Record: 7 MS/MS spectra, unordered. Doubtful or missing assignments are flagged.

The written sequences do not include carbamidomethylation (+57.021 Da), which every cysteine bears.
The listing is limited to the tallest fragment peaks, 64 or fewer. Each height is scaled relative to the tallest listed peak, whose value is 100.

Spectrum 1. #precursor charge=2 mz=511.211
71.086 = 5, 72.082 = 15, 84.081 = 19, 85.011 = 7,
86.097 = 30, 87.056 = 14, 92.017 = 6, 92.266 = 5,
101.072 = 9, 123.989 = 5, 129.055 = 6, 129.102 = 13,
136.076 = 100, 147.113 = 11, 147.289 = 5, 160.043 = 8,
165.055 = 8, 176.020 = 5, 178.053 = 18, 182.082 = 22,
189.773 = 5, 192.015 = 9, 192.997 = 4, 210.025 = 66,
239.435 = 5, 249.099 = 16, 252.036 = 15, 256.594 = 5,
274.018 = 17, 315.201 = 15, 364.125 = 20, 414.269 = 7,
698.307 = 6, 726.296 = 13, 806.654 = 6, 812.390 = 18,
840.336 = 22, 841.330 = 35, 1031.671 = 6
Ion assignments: no ion series assigned
Top hit: not identified

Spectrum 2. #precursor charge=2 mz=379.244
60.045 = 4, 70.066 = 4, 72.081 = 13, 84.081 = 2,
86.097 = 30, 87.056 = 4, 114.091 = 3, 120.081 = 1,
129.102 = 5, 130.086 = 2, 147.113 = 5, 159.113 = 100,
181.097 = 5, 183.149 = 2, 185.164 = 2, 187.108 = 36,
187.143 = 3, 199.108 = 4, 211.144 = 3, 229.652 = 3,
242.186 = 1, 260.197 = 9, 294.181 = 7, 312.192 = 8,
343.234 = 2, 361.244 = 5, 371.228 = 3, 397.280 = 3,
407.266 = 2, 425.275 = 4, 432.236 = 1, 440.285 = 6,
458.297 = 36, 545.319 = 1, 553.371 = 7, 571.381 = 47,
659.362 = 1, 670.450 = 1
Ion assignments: 147.113 (y1 +K) | 260.197 (y2 +I) | 361.244 (y3 +T) | 458.297 (y4 +P) | 229.652 (y4++) | 571.381 (y5 +L) | 670.450 (y6 +V) | 187.108 (b2 +SV) | 129.102 (y1-H2O) | 130.086 (y1-NH3) | 242.186 (y2-H2O) | 343.234 (y3-H2O) | 440.285 (y4-H2O) | 553.371 (y5-H2O) | 60.045 (a1) | 159.113 (a2) | 181.097 (int(PT-H2O)) | 183.149 (int(LP-CO)) | 199.108 (int(PT)) | 211.144 (int(LP)) | 294.181 (int(LPT-H2O)) | 312.192 (int(LPT)) | 425.275 (int(LPTI)) | 70.066 (imm. P) | 72.081 (imm. V) | 84.081 (imm. K-NH3) | 86.097 (imm. L/I)
Top hit: SVLPTIK, high, 98%
Modifications: none
Molecular formula: C35H64N8O10
Bonds covered: 6 of 6
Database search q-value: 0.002
Source protein: PKD domain containing protein (Fjoh_1123, A5FKW5)
Position in protein: 941-947
Organism: Flavobacterium johnsoniae

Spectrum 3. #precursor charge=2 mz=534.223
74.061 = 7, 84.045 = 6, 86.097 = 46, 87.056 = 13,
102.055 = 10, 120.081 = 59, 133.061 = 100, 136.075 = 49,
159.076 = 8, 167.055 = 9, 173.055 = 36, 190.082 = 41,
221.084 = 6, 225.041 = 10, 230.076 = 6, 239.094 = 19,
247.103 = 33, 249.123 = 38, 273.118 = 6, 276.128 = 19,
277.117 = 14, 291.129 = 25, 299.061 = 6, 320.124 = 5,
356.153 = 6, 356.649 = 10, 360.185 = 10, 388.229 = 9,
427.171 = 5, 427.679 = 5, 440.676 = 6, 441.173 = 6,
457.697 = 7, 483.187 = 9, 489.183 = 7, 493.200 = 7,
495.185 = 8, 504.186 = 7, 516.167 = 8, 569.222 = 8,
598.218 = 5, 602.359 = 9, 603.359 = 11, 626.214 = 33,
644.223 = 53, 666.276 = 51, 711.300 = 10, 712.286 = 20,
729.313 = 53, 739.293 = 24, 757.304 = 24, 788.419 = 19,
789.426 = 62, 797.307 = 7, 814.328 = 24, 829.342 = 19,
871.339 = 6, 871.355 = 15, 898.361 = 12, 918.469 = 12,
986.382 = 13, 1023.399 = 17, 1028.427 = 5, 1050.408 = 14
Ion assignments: no ion series assigned
Top hit: no peptide assigned

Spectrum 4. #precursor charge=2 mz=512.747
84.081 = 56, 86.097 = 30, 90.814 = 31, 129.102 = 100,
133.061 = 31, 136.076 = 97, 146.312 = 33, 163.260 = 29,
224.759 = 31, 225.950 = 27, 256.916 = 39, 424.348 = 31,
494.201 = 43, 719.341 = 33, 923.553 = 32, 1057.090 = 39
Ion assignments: 719.341 (y6) | 86.097 (imm. L/I)
Top hit: TFGENLMGR, low, 60%

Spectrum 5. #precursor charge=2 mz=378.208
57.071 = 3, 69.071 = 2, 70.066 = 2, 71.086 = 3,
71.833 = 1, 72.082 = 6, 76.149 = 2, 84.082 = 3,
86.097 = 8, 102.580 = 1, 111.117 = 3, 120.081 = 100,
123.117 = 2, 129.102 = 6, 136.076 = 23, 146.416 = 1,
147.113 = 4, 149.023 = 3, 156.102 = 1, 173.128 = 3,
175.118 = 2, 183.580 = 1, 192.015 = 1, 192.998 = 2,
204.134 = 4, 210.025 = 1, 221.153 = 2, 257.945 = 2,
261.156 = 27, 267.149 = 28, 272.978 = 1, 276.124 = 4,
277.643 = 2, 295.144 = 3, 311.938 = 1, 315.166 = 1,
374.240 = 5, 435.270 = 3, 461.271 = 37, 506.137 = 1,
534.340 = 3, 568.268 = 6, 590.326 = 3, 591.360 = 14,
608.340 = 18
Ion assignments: 147.113 (y1 +K) | 204.134 (y2 +G) | 261.156 (y3 +G) | 374.240 (y4 +I) | 461.271 (y5 +S) | 608.340 (y6 +F) | 295.144 (b2 +FF) | 129.102 (y1-H2O) | 590.326 (y6-H2O) | 267.149 (a2) | 315.166 (int(SIGG)) | 84.082 (imm. K-NH3) | 86.097 (imm. L/I) | 120.081 (imm. F)
Top hit: FFSIGGK, high, 98%
Modifications: none
Molecular formula: C37H54N8O9
Bonds covered: 6 of 6
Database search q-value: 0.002

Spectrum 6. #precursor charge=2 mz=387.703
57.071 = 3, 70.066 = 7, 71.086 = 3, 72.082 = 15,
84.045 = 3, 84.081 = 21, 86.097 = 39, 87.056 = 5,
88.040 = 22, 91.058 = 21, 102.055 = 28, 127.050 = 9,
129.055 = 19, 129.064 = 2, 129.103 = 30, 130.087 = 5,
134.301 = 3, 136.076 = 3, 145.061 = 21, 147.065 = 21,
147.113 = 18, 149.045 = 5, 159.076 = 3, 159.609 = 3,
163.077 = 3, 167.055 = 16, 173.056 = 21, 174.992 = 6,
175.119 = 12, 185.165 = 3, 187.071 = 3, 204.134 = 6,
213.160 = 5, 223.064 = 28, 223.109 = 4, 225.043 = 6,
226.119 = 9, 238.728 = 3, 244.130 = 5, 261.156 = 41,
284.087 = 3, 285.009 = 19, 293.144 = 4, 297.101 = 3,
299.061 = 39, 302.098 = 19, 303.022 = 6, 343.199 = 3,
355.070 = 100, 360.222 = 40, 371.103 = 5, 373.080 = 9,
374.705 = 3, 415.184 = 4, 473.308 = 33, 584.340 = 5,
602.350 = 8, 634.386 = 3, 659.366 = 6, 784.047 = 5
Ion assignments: 147.113 (y1 +K) | 261.156 (y2 +N) | 360.222 (y3 +V) | 473.308 (y4 +I) | 602.350 (y5 +E) | 659.366 (y6 +G) | 173.056 (b2 +DG) | 302.098 (b3 +E) | 415.184 (b4 +I) | 129.103 (y1-H2O) | 130.087 (y1-NH3) | 244.130 (y2-NH3) | 343.199 (y3-NH3) | 584.340 (y5-H2O) | 284.087 (b3-H2O) | 88.040 (a1) | 145.061 (a2) | 72.082 (imm. V) | 84.045 (imm. E-H2O) | 84.081 (imm. K-NH3) | 86.097 (imm. L/I) | 87.056 (imm. N) | 102.055 (imm. E)
Top hit: DGEIVNK, high, 98%
Modifications: none
Molecular formula: C32H55N9O13
Bonds covered: 6 of 6
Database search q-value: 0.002

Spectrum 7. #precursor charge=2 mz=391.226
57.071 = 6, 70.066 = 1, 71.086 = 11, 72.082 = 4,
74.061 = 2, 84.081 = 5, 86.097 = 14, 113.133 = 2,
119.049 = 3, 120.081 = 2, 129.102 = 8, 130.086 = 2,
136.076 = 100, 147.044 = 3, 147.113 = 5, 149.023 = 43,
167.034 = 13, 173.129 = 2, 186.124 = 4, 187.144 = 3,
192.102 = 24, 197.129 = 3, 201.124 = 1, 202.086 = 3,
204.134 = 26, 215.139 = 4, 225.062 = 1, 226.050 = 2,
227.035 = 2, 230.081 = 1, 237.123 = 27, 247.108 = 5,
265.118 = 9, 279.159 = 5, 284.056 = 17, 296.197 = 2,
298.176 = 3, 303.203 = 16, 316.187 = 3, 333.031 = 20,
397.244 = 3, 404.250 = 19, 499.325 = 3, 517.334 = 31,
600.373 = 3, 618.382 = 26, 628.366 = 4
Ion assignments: 147.113 (y1 +K) | 204.134 (y2 +G) | 303.203 (y3 +V) | 404.250 (y4 +T) | 517.334 (y5 +L) | 618.382 (y6 +T) | 265.118 (b2 +YT) | 129.102 (y1-H2O) | 130.086 (y1-NH3) | 186.124 (y2-H2O) | 499.325 (y5-H2O) | 600.373 (y6-H2O) | 247.108 (b2-H2O) | 237.123 (a2) | 173.129 (int(TV-CO)) | 187.144 (int(TL-CO)) | 197.129 (int(TL-H2O)) | 201.124 (int(TV)) | 215.139 (int(TL)) | 298.176 (int(TLT-H2O)) | 316.187 (int(TLT)) | 72.082 (imm. V) | 74.061 (imm. T) | 84.081 (imm. K-NH3) | 86.097 (imm. L/I) | 136.076 (imm. Y)
Top hit: YTLTVGK, high, 98%
Modifications: none
Molecular formula: C36H60N8O11
Bonds covered: 6 of 6
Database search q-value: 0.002
Source protein: PKD domain containing protein (Fjoh_1123, A5FKW5)
Position in protein: 917-923
Organism: Flavobacterium johnsoniae

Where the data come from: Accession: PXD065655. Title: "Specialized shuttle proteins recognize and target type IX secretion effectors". Taxon: Flavobacterium johnsoniae. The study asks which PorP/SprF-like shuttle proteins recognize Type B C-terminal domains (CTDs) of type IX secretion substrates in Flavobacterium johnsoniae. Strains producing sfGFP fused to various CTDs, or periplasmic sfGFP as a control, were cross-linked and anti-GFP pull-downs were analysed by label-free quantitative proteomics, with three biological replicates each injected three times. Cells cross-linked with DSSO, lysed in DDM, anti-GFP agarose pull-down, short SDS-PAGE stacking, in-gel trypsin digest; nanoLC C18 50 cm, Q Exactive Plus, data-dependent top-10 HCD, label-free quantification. Proteolysis was carried out with trypsin. The experiment used Q Exactive Plus as its mass spectrometer. Multiply charged fragments may be listed at their singly charged m/z, since the data were charge-deconvoluted.